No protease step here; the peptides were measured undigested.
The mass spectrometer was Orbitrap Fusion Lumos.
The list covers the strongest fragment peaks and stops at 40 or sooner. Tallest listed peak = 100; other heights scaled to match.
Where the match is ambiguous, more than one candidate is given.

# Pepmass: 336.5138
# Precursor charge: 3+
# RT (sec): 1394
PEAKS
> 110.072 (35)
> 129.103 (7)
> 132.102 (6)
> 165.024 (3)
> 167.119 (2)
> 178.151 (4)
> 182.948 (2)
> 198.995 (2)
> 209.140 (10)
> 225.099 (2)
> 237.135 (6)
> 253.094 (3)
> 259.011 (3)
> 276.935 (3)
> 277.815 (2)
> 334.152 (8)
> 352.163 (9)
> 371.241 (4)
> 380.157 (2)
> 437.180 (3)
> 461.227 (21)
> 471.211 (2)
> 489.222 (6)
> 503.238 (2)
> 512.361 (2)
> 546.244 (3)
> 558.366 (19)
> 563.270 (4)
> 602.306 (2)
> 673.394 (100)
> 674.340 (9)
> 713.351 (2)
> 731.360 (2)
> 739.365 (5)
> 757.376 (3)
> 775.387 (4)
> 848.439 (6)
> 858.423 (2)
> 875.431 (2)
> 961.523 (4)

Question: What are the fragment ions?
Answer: y1 (132.102), b2 (237.135), b3 (352.163), b4 (489.222), b5 (546.244), b6 (674.340), b7 (775.387), b3-H2O (334.152), b4-H2O (471.211), b7-H2O (757.376), b8-H2O (858.423), a2 (209.140), a4 (461.227), immonium H (110.072)

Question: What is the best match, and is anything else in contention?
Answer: HVDHGKTTL [0.99]